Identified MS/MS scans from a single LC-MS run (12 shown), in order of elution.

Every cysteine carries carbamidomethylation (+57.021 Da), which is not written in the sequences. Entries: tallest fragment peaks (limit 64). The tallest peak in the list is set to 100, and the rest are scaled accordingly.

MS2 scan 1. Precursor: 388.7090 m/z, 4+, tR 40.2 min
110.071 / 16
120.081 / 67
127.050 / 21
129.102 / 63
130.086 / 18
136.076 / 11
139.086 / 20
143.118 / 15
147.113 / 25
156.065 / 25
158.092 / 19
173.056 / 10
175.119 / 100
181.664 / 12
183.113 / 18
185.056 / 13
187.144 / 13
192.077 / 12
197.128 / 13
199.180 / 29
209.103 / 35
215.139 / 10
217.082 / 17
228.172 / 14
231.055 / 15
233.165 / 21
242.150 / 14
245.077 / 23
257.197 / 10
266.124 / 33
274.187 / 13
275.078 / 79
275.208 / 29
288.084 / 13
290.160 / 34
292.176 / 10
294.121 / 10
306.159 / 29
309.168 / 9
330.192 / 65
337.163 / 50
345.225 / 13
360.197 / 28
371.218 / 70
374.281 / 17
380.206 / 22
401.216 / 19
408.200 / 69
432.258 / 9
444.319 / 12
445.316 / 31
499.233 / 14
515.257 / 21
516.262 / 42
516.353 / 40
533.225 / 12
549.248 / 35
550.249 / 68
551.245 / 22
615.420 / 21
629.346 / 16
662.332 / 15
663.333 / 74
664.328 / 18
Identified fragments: 110.071 is imm. H | 129.102 is y1-H2O | 130.086 is y1-NH3 | 147.113 is y1 | 209.103 is b2 | 242.150 is int. ALG | 257.197 is y2-H2O | 266.124 is b3 | 275.208 is y2 | 288.084 is int. GDD | 309.168 is a4 | 337.163 is b4 | 374.281 is y3 | 380.206 is a5 | 408.200 is b5 | 445.316 is y4 | 516.353 is y5 | 615.420 is y6
What it could be:
  AHGAALGDDEVAAVKK [99%]
Matched intensity: 30%
Protein match: Transketolase (tkt, P9WG25)
Order taken from the database: A1-H2, L6-E10

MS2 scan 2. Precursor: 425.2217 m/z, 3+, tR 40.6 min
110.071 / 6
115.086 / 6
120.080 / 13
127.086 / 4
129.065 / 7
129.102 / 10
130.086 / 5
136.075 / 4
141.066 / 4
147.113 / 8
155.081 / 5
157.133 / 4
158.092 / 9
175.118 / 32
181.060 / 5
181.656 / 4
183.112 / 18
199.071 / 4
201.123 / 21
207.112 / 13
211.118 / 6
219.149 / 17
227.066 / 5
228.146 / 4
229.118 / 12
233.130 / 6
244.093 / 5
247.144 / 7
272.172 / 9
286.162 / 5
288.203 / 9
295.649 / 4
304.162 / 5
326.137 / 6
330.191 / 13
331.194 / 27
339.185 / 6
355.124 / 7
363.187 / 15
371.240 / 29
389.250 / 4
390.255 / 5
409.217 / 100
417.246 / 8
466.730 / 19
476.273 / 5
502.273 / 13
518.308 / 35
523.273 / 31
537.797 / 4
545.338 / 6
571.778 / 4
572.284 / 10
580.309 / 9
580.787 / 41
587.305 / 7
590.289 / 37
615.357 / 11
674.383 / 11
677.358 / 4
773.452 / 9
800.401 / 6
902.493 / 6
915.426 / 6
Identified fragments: 158.092 is y1-NH3 | 175.118 is y1 | 201.123 is a2 | 228.146 is int. AR | 229.118 is b2 | 295.649 is y6²⁺ | 409.217 is y8²⁺ | 466.730 is y9²⁺ | 523.273 is y10²⁺ | 571.778 is y11-H2O²⁺ | 572.284 is y6-H2O | 580.787 is y11²⁺ | 590.289 is y6 | 800.401 is y8-NH3 | 915.426 is y9-NH3
What it could be:
  LDLDARPSSGSR [99%]
Matched intensity: 44%
Protein match: Putative fatty-acid--CoA ligase fadD25 (fadD25, P9WQ45)
Order taken from the database: A5-R6, P7-S11

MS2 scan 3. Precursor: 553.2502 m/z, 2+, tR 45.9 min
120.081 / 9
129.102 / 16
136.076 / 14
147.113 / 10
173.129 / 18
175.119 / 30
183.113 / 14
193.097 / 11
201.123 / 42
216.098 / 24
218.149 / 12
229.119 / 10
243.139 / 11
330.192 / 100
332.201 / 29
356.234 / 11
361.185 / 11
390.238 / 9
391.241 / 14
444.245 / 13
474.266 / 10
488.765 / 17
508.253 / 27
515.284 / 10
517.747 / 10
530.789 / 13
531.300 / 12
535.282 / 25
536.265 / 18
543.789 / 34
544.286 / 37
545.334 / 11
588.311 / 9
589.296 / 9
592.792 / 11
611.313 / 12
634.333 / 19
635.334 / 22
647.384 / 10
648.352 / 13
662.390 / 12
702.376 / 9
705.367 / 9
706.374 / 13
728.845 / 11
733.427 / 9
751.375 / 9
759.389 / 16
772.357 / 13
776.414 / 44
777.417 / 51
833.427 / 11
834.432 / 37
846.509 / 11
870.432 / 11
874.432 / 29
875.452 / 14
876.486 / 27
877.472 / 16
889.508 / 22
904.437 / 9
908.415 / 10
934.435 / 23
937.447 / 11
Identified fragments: 175.119 is y1 | 474.266 is y4 | 589.296 is y5 | 702.376 is y6 | 874.432 is y8
What it could be:
  ACGDIDGLER [90%]
Matched intensity: 7%
Protein match: tRNA-2-methylthio-N(6)-dimethylallyladenosine synthase (miaB, P9WK05)
Order taken from the database: A1-C2, G3-D4, G7-E9
Another precursor seems to contribute: TGITTHIGSAGM(ox)APEAK, charge 3, m/z 553.28; its peaks: 147.113 is y1 | 218.149 is y2 | 444.245 is y4 | 515.284 is y5 | 611.313 is b6 | 934.435 is y10

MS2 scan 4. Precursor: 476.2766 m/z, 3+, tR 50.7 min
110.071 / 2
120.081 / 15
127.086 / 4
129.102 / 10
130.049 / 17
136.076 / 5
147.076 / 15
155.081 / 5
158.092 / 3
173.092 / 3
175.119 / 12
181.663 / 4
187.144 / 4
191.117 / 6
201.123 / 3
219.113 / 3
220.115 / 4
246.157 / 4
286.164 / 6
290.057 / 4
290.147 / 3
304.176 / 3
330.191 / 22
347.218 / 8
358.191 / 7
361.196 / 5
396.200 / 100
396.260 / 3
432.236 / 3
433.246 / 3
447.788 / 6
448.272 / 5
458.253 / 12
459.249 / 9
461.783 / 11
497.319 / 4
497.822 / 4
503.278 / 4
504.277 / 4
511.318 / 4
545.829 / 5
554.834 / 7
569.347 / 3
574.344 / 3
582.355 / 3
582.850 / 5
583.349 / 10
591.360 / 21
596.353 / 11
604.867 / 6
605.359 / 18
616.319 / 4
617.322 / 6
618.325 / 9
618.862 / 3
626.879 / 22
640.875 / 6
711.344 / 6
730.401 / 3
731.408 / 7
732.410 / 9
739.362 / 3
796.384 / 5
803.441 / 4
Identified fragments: 130.049 is y1-NH3 | 147.076 is y1 | 461.783 is b9²⁺ | 511.318 is b10²⁺ | 545.829 is b11-H2O²⁺ | 554.834 is b11²⁺ | 596.353 is b12-H2O²⁺ | 605.359 is b12²⁺ | 640.875 is b13²⁺
What it could be:
  RGVGVRPSLVSTAQ [90%]
Matched intensity: 18%
Protein match: Uncharacterized protein Rv2386A/RVBD_2386A (Rv2386A, I6YD99)
Order taken from the database: R1-L9

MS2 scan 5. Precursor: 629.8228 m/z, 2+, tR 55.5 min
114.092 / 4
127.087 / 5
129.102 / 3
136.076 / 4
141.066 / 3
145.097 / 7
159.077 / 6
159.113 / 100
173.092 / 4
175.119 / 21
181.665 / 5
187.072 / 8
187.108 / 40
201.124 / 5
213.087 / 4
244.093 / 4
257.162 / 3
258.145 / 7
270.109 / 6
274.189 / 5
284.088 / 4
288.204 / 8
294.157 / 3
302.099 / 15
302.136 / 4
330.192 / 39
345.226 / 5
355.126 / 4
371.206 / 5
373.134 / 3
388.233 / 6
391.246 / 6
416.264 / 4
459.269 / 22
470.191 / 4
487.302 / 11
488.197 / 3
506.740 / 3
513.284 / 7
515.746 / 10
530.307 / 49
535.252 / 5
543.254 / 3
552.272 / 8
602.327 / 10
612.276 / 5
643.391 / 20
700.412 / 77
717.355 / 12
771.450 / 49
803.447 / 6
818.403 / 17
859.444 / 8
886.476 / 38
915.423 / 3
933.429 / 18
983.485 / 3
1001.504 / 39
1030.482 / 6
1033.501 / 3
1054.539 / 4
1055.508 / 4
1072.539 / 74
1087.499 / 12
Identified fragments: 159.077 is int. AD-CO | 159.113 is a2 | 175.119 is y1 | 187.072 is int. AD | 187.108 is b2 | 244.093 is int. DAG | 257.162 is y2-NH3 | 258.145 is b3 | 274.189 is y2 | 302.099 is int. ADD | 371.206 is y3-NH3 | 373.134 is int. ADDA | 388.233 is y3 | 459.269 is y4 | 470.191 is b5-H2O | 488.197 is b5 | 513.284 is y5-NH3 | 530.307 is y5 | 643.391 is y6 | 700.412 is y7 | 771.450 is y8 | 886.476 is y9 | 983.485 is y10-H2O | 1001.504 is y10 | 1054.539 is y11-H2O | 1055.508 is y11-NH3 | 1072.539 is y11
What it could be:
  SVADDAGLAANVR [99%]
Matched intensity: 70%
Protein match: NADPH-dependent FMN reductase-like domain-containing protein (Rv3054c, P95105)
Order taken from the database: S1-V2

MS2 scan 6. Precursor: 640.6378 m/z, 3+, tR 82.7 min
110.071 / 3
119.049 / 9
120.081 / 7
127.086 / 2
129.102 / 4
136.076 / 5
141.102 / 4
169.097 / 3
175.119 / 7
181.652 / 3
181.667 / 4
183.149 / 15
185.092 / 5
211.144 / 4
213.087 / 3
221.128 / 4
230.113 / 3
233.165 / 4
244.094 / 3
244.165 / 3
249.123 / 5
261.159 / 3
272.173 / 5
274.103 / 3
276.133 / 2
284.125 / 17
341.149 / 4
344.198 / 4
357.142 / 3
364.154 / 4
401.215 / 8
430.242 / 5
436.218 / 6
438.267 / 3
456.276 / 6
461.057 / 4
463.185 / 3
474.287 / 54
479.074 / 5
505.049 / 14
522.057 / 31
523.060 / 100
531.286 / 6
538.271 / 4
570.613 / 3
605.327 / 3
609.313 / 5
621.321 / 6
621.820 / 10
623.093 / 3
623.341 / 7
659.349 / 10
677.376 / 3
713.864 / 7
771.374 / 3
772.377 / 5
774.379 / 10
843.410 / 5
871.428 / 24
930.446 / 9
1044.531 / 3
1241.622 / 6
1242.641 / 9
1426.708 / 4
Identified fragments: 120.081 is imm. F | 175.119 is y1 | 272.173 is y2 | 274.103 is b3 | 357.142 is b4-H2O | 430.242 is y4 | 436.218 is y8²⁺ | 531.286 is y5 | 659.349 is y6 | 774.379 is y7 | 871.428 is y8
What it could be:
  TGDTVADFELPDQTGTPR [90%]
Matched intensity: 16%
Protein match: Putative peroxiredoxin Rv1608c (bcpB, P9WID9)
Order taken from the database: T1-D3, T4-L10, G15-T16
Another precursor seems to contribute: PLPADPSPTLSAYAHPER, charge 3, m/z 640.33; its peaks: 211.144 is b2 | 401.215 is y3 | 538.271 is y4 | 609.313 is y5 | 772.377 is y6 | 843.410 is y7 | 930.446 is y8 | 1241.622 is y11

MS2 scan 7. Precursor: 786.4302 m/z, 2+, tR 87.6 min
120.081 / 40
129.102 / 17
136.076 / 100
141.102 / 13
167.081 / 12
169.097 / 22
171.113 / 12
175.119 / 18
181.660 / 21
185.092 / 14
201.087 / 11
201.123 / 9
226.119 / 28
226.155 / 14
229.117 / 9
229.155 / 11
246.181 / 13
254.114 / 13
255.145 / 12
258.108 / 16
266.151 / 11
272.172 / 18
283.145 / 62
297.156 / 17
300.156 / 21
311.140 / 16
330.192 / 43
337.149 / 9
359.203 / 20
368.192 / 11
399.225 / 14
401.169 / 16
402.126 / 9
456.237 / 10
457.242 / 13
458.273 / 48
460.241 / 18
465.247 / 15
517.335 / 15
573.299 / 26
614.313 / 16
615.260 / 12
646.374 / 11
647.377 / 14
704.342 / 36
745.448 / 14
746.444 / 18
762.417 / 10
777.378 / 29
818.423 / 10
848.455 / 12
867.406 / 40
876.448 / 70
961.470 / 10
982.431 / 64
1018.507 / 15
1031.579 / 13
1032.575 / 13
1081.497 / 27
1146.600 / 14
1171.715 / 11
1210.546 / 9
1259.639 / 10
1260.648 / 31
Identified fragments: 171.113 is b2 | 300.156 is b3 | 399.225 is b4 | 460.241 is y4
What it could be:
  VAEVVLETLGTPKDT [90%]
Matched intensity: 5%
Protein match: Transcriptional regulatory protein PdtaR (pdtaR, P9WGM3)
Order taken from the database: V1-A2, V5-T11, P12-T15
Another precursor seems to contribute: KAGEVEYVPSSEVDYMDVSPR, charge 3, m/z 786.37; its peaks: 175.119 is y1 | 272.172 is y2 | 359.203 is y3 | 458.273 is y4 | 573.299 is y5 | 614.313 is b6 | 704.342 is y6 | 777.378 is b7 | 867.406 is y7 | 876.448 is b8 | 982.431 is y8 | 1081.497 is y9 | 1210.546 is y10

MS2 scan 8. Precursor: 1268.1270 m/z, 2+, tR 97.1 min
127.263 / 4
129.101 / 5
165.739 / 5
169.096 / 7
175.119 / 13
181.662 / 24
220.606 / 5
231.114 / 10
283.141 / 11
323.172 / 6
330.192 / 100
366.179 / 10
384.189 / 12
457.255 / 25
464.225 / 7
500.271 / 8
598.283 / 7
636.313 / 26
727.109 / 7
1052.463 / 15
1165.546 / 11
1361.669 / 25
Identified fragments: 175.119 is y1 | 231.114 is b2-H2O | 283.141 is int. PAN | 384.189 is int. PANT | 464.225 is y4 | 598.283 is int. PANTVD | 636.313 is y6 | 1052.463 is y10 | 1165.546 is y11 | 1361.669 is y13
What it could be:
  FTLPANTVDGGTPVIATEDATSAMR [90%]
Matched intensity: 40%
Protein match: Probable fatty acid synthase Fas (Fatty acid synthetase) (fas, P95029)
Order taken from the database: F1-T12, P13-V14, A16-D19, A20-T21, S22-M24

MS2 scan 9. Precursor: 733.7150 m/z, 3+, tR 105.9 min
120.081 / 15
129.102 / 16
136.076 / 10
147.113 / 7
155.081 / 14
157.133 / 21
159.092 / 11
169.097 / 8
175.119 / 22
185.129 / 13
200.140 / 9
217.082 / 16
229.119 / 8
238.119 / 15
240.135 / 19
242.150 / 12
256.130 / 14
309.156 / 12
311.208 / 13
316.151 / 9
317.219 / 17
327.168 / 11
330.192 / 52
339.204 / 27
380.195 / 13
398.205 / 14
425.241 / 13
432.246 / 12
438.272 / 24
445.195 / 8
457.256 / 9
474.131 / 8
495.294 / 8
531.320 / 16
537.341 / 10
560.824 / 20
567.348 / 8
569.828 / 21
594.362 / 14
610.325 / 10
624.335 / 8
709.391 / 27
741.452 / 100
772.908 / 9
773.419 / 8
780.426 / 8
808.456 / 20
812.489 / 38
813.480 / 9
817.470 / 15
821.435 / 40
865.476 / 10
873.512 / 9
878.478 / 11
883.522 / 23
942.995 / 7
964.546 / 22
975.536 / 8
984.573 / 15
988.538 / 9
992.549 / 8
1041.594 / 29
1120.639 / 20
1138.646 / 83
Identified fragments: 159.092 is imm. W | 175.119 is y1 | 200.140 is y3-NH3²⁺ | 217.082 is b2 | 316.151 is b3 | 445.195 is b4 | 772.908 is y12²⁺ | 821.435 is y13²⁺ | 873.512 is y7 | 988.538 is y8
What it could be:
  TDVELPWEQLDKVDDLKR [90%]
Matched intensity: 13%
Protein match: S-adenosylmethionine synthase (metK, P9WGV1)
Order taken from the database: T1-D2, W7-L10, K12-K17
Another precursor seems to contribute: ALGEPAAVVVGVPGTAAPLVDGLK, charge 3, m/z 734.42; its peaks: 147.113 is y1 | 185.129 is b2 | 242.150 is b3 | 317.219 is y3 | 432.246 is y4 | 610.325 is b7 | 709.391 is b8 | 741.452 is y7 | 808.456 is b9 | 812.489 is y8 | 883.522 is y9 | 964.546 is b11 | 984.573 is y10 | 1041.594 is y11 | 1138.646 is y12

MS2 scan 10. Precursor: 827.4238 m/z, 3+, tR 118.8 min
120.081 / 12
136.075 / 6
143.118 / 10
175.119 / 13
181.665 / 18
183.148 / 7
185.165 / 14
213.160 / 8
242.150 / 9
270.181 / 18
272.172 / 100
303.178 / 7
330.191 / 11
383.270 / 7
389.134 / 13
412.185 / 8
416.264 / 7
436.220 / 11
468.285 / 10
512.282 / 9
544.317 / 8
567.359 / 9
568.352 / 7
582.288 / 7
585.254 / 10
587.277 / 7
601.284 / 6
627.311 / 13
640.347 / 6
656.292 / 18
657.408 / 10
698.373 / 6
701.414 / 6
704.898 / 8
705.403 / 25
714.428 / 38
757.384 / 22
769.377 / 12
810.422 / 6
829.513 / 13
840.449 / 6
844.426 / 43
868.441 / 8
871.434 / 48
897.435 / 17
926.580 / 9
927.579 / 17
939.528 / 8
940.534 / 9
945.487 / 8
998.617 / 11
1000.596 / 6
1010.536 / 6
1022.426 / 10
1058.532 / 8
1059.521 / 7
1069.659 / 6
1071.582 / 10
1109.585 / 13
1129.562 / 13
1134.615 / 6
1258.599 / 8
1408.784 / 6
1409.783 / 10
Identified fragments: 175.119 is y1 | 185.165 is a2 | 213.160 is b2 | 272.172 is y2 | 389.134 is int. PMC | 585.254 is int. PMCPV | 587.277 is y5 | 601.284 is b5 | 656.292 is int. PMCPVA | 757.384 is y7 | 840.449 is a8 | 844.426 is y8 | 868.441 is b8 | 1109.585 is b10 | 1129.562 is y11 | 1258.599 is y12
What it could be:
  VLPMCPVALQIEADVSGLEADPR [99%]
Matched intensity: 36%
Protein match: Putative gluconeogenesis factor (Rv1422, P9WMU5)
Order taken from the database: V1-L2, P3-C5, P6-A8, L9-Q10, A13-V15, G17-L18, E19-D21
Another precursor seems to contribute: VSPLAVQMIMPNGAAAVIGLQLGAR, charge 3, m/z 826.46; its peaks: 303.178 is y3 | 416.264 is y4 | 468.285 is b5 | 544.317 is y5 | 657.408 is y6 | 714.428 is y7 | 926.580 is y9 | 939.528 is b9

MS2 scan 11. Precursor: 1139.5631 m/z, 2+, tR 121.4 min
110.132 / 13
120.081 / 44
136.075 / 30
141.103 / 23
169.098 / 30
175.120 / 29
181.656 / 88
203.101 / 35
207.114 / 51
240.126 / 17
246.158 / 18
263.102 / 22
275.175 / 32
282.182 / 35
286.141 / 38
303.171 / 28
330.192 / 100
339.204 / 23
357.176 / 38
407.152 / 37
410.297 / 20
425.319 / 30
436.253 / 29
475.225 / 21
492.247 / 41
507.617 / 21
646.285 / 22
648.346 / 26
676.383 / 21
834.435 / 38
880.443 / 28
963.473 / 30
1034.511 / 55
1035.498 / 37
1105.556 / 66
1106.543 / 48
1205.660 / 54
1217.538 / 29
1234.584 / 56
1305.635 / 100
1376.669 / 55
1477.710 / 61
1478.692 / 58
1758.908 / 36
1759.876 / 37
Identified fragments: 136.075 is imm. Y | 141.103 is int. PA-CO | 169.098 is int. PA | 175.120 is y1 | 207.114 is a2 | 246.158 is y2 | 282.182 is int. LPA | 286.141 is int. DGL | 339.204 is int. GLPA | 407.152 is b4 | 648.346 is y6 | 834.435 is y7 | 963.473 is y8 | 1034.511 is y9 | 1105.556 is y10 | 1234.584 is y11 | 1305.635 is y12 | 1376.669 is y13 | 1477.710 is y14 | 1758.908 is y17
What it could be:
  AYDGLPALTAAEAAEWMVTAAR [99%]
Matched intensity: 48%
Protein match: Fatty acyl-CoA reductase Rv0547c (Rv0547c, O06413)
Order taken from the database: A1-G4, P6-L8, M17-A20

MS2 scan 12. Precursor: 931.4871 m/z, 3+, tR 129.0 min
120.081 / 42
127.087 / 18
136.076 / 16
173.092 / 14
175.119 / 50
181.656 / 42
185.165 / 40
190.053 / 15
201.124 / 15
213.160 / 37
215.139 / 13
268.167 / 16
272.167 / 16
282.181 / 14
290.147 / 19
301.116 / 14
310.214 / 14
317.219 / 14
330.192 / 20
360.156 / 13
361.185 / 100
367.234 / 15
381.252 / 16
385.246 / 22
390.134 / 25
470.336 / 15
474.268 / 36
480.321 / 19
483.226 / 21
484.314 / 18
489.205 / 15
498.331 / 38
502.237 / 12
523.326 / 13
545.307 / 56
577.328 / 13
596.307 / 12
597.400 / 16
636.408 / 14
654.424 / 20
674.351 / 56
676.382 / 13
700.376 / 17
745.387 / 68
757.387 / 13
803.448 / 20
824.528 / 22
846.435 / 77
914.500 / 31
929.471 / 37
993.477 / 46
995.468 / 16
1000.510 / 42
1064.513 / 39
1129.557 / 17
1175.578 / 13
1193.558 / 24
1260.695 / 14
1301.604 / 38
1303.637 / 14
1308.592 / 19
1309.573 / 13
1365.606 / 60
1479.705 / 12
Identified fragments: 120.081 is imm. F | 173.092 is int. TA | 175.119 is y1 | 185.165 is a2 | 213.160 is b2 | 215.139 is int. LT | 290.147 is y2 | 361.185 is y3 | 385.246 is int. LTAV | 470.336 is a5 | 474.268 is y4 | 480.321 is b5-H2O | 498.331 is b5 | 545.307 is y5 | 597.400 is b6 | 636.408 is b7-H2O | 654.424 is b7 | 674.351 is y6 | 745.387 is y7 | 824.528 is b9 | 846.435 is y8 | 929.471 is y9-CH4SO | 993.477 is y9 | 1000.510 is y10-CH4SO | 1064.513 is y10 | 1129.557 is y11-CH4SO | 1193.558 is y11 | 1301.604 is y13-CH4SO | 1308.592 is y12 | 1365.606 is y13
What it could be:
  VLLTAVGLGLFTELGDEAM(ox)TAEAIADR [99%]
Matched intensity: 66%
Protein match: Probable methyltransferase/methylase (Rv0567, O53764)
Order taken from the database: V1-L2, L3-A5, L8-G9, L10-L14

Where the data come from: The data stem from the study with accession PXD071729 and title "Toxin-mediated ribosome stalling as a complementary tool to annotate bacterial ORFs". Sample source (organism): Mycobacterium tuberculosis H37Rv. Enzymatic digestion was performed using trypsin. Recorded on Orbitrap Eclipse.